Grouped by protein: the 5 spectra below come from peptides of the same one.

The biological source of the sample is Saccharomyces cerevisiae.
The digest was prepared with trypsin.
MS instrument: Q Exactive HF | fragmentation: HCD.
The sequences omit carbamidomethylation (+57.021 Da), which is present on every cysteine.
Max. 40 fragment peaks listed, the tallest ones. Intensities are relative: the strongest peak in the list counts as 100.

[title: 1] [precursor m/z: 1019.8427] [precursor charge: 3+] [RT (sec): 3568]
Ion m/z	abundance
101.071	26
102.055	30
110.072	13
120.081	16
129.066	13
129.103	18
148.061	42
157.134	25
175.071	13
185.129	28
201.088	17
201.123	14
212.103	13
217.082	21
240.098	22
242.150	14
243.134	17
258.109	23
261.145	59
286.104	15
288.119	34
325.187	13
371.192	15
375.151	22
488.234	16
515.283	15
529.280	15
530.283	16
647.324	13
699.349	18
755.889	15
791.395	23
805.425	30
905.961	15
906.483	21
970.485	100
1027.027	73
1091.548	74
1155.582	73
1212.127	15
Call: KATVDEFPLCVHLVSNELEQLSSEALE (confidence 99%)
Fragment matches: 101.071 imm. Q, 102.055 imm. E, 110.072 imm. H, 120.081 imm. F, 148.061 y1, 157.134 internal AL-CO, 175.071 internal SS, 185.129 internal AL, 201.088 internal EA, 201.123 internal TV, 217.082 internal SE, 240.098 internal EQ-H2O, 242.150 internal QL, 243.134 y2-H2O, 258.109 internal EQ, 261.145 y2, 288.119 internal SEA, 371.192 internal LEQ, 375.151 internal SSEA, 515.283 b5, 699.349 b12++, 755.889 b13++, 791.395 b7, 805.425 b14++, 905.961 b16++, 970.485 b17++, 1027.027 b18++, 1091.548 b19++, 1155.582 b20++, 1212.127 b21++

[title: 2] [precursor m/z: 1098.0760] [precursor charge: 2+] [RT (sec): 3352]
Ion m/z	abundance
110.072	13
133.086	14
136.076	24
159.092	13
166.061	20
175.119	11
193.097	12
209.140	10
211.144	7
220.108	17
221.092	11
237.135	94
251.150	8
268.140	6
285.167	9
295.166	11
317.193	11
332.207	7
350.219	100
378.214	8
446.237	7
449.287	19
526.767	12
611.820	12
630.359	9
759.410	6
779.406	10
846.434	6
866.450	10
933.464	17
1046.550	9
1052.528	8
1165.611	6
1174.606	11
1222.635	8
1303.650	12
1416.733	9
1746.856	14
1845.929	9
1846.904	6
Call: VHLVSNELEQLSSEALEAAR (confidence 90%)
Fragment matches: 110.072 imm. H, 175.119 y1, 209.140 a2, 237.135 b2, 251.150 internal HL, 317.193 y3, 332.207 b3-H2O, 350.219 b3, 446.237 y4, 449.287 b4, 630.359 y6, 779.406 b7, 846.434 y8, 866.450 b16-H2O++, 933.464 y9, 1046.550 y10, 1174.606 y11, 1303.650 y12, 1416.733 y13, 1746.856 y16, 1845.929 y17

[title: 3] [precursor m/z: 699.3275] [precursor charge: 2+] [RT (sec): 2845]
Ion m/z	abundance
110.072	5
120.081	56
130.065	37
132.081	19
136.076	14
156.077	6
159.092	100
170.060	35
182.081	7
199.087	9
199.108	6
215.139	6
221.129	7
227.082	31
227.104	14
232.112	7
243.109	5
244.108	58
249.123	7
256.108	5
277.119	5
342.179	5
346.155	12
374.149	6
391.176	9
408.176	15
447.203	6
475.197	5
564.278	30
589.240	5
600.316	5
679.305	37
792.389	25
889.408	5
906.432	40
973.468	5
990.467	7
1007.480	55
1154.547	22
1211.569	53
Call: WGFTNLDRPEY (confidence 99%)
Fragment matches: 120.081 imm. F, 136.076 imm. Y, 159.092 imm. W, 182.081 y1, 199.108 internal PE-CO, 221.129 internal FT-CO, 227.104 internal PE, 244.108 b2, 249.123 internal FT, 391.176 b3, 408.176 y3, 564.278 y4, 589.240 b5-NH3, 679.305 y5, 792.389 y6, 889.408 y7-NH3, 906.432 y7, 1007.480 y8, 1154.547 y9, 1211.569 y10

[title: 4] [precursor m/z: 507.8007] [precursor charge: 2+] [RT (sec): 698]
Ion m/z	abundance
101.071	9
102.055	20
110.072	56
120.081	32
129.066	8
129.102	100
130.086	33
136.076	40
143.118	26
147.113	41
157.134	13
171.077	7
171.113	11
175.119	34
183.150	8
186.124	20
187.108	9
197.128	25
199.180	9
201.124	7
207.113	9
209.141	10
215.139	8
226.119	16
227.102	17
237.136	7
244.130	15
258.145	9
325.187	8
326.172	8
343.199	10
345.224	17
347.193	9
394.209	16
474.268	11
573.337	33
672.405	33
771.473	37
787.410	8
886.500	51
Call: KDVVVEGLR (confidence 99%)
Fragment matches: 102.055 imm. E, 175.119 y1, 226.119 b2-H2O, 227.102 b2-NH3, 244.130 b2, 325.187 b3-H2O, 326.172 b3-NH3, 343.199 b3, 345.224 y3, 474.268 y4, 573.337 y5, 672.405 y6, 771.473 y7, 886.500 y8

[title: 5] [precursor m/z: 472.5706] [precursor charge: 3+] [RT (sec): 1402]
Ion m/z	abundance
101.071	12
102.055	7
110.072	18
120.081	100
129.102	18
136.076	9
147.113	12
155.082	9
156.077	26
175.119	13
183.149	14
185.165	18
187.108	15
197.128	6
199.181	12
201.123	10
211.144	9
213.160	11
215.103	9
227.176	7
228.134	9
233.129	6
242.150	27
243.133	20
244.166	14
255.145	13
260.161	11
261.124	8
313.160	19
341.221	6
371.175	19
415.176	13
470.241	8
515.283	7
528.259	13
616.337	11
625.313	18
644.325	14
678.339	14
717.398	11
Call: KATVDEFPLCVH (confidence 99%)
Fragment matches: 102.055 imm. E, 110.072 imm. H, 120.081 imm. F, 156.077 y1, 183.149 internal PL-CO, 187.108 internal VD-CO, 201.123 internal TV, 211.144 internal PL, 215.103 internal VD, 255.145 y2, 313.160 y5++, 371.175 internal PLC, 415.176 y3, 470.241 internal PLCV, 515.283 b5, 528.259 y4, 625.313 y5, 644.325 b6

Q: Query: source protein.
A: Large ribosomal subunit protein uL16 (RPL10, P41805).

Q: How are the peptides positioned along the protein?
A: KATVDEFPLCVH (40-51), KATVDEFPLCVHLVSNELEQLSSEALE (40-66), VHLVSNELEQLSSEALEAAR (50-69), KDVVVEGLR (145-153), WGFTNLDRPEY (171-181).

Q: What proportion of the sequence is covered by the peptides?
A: Coverage = 50/221 residues = 23%.